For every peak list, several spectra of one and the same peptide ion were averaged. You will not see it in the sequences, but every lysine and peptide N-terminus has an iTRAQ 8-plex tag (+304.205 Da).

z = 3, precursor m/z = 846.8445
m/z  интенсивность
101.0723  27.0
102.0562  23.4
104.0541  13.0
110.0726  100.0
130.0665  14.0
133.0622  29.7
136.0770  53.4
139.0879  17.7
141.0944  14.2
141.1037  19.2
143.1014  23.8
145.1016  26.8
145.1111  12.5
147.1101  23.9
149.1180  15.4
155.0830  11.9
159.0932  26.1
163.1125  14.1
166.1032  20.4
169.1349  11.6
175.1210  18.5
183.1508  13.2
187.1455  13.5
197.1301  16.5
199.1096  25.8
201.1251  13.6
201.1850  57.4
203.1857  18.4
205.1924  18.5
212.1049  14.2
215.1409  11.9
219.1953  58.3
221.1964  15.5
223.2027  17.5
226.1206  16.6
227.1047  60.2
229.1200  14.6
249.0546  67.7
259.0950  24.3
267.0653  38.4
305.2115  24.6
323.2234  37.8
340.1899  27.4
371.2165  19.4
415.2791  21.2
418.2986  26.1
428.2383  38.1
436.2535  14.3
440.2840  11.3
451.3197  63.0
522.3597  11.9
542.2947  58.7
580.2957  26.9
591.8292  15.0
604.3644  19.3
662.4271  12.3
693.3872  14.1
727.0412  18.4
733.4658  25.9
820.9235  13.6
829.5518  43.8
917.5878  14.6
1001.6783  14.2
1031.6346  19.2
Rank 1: MILALANPEPEILPPLAK [fairly high, 90%]
PTMs: only the fixed ones
Calculated mass: 2537.5116 Da
Matched intensity: 18%
Backbone bonds with an ion: 8 of 17
Protein match: NADP-dependent malic enzyme (maeB, P76558)
Protein positions: 282-299
Taxon: Escherichia coli
Stretches of unproven order: L5-A6, P8-L13, P14-L16
Assigned peaks: immonium E at 102.0562 | immonium M at 104.0541 | intact tag at 305.2115 | y(5)²⁺ at 415.2791 | b(1) at 436.2535 | y(1) at 451.3197 | y(2) at 522.3597 | b(3) at 662.4271 | b(4) at 733.4658 | y(5) at 829.5518 | b(6) at 917.5878 | b(7) at 1031.6346

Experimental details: The sample is from Escherichia coli. Fragmentation: HCD.